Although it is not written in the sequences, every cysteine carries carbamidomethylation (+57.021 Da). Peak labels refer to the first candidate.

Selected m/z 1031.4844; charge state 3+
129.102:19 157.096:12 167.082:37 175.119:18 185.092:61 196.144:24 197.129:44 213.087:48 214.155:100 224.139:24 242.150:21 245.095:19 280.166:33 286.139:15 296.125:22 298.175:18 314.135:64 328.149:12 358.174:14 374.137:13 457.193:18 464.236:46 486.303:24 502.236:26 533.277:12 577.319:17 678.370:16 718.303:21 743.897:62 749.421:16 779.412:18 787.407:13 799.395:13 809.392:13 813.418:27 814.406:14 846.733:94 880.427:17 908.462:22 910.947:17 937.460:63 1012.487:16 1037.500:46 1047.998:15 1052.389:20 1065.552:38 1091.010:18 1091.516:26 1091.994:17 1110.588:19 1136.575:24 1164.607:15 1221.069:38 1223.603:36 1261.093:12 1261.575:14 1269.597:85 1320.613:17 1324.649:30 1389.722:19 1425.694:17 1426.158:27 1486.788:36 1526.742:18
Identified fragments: [(175.119, "y(1) +R"), (486.303, "y(4) +PTL"), (809.392, "y(6) +CY"), (880.427, "y(7) +A"), (937.460, "y(8) +G"), (1065.552, "y(9) +K"), (533.277, "y(9)^2"), (1164.607, "y(10) +V"), (1389.722, "y(12) +PQ"), (1486.788, "y(13) +P"), (743.897, "y(13)^2"), (787.407, "y(14)^2 +S"), (910.947, "y(16)^2 +SC"), (1091.010, "y(20)^2"), (1221.069, "y(22)^2 +PY"), (1269.597, "y(23)^2 +P"), (1426.158, "y(26)^2 +PDT"), (242.150, "b(2) +QL"), (1261.093, "y(23)-17^2"), (224.139, "b(2)-18"), (214.155, "a(2)"), (296.125, "PDT-18 internal"), (314.135, "PDT internal"), (358.174, "PPY internal"), (1091.516, "y(20)^2 isotope")]
Best candidate: QLPDTPPYSASDSCSPPQVKGACYPTLR
How sure: 0.99
Precursor mass error: -2.1 ppm
Backbone bonds with an ion: 15 of 27
Order not fixed by the main ion series: Q1-L2, P3-T5, P7-Y8, S9-D12, S13-C14, P17-Q18, C23-Y24, P25-L27

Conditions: Experimental condition: run type: standard. Fragment ions were generated by HCD. Sample: chemically synthesised peptides.